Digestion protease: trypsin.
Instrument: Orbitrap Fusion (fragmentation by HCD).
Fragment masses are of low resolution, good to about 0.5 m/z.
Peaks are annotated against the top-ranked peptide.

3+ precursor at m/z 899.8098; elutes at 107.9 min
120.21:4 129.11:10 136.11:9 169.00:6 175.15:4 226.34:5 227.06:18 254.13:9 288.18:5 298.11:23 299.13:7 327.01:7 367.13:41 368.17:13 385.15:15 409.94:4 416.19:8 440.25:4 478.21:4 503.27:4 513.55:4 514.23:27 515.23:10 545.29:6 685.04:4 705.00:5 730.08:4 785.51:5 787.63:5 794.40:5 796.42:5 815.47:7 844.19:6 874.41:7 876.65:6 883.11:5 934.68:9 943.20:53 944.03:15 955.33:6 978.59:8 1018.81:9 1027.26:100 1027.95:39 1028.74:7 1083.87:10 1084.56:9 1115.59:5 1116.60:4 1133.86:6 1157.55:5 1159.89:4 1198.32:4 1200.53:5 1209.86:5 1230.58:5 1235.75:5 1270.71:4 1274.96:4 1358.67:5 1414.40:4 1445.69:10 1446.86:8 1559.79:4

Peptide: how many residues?
24 residues long.

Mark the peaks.
y1 (175.15), b2 (227.06), y2 (288.18), b3 (298.11), b4-H2O (367.13), b4-H2O 13C (368.17), b4 (385.15), y3 (416.19), b5-H2O (514.23), b5-H2O 13C (515.23), y4 (545.29), y7 (874.41), y16++ (943.20), y17++ (978.59), y18++ (1027.26), y19++ (1083.87), y9 (1115.59), y20++ (1157.55), y21++ (1200.53), y10 (1230.58), y11 (1358.67), y12 (1445.69), y12 13C (1446.86)

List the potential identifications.
(+42.01)-ALASFLPAPTQLSQDQLEAEEKLR
Probability: 99%
Alternatives: nothing close

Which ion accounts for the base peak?
For m/z 1027.26, the assignment is y18++: the last 18 residues (PAPTQLSQDQLEAEEKLR), charge 2+.

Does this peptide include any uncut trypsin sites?
The count is 1, after K22.

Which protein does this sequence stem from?
SNW domain-containing protein 1 (snw1.L, A0A8J0TKF2), residues 31 to 54 (shared; other genes: 2).

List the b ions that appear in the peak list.
b2, b3 and b4.